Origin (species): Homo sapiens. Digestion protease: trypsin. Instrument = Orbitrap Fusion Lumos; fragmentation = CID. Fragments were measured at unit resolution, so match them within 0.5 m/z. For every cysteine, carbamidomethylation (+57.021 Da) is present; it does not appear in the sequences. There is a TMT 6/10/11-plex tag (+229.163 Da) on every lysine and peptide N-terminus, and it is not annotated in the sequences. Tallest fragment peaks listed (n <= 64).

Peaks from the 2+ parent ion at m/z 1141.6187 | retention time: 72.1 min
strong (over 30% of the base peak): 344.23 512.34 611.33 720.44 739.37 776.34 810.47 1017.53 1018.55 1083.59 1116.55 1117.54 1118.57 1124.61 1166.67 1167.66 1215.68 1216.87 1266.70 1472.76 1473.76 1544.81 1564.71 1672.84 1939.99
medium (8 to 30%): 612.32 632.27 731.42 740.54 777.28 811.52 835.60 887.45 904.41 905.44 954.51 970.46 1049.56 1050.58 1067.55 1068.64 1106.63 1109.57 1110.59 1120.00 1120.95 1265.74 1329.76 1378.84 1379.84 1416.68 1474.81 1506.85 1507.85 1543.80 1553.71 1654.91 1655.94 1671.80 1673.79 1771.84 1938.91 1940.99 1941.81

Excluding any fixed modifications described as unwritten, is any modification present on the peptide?
The answer is no.

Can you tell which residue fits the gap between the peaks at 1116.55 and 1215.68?
Measured gap 99.13 versus residue mass 99.07: a match to valine (V).

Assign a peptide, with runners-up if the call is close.
NPAVQAGSIVVLQGGEETQR
Match confidence: secure

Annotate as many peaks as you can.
[(344.23, "b1"), (512.34, "b3"), (611.33, "b4"), (612.32, "b4 M+1"), (739.37, "b5"), (776.34, "y7"), (810.47, "b6"), (811.52, "b6 M+1"), (887.45, "y8-NH3"), (904.41, "y8"), (954.51, "b8"), (970.46, "y19++"), (1017.53, "y9"), (1049.56, "b9-H2O"), (1050.58, "b9-NH3"), (1067.55, "b9"), (1116.55, "y10"), (1166.67, "b10"), (1167.66, "b10 M+1"), (1215.68, "y11"), (1265.74, "b11"), (1378.84, "b12"), (1472.76, "y14"), (1506.85, "b13"), (1507.85, "b13 M+1"), (1543.80, "y15"), (1654.91, "y16-NH3"), (1655.94, "y16-NH3 M+1"), (1671.80, "y16"), (1938.91, "y19")]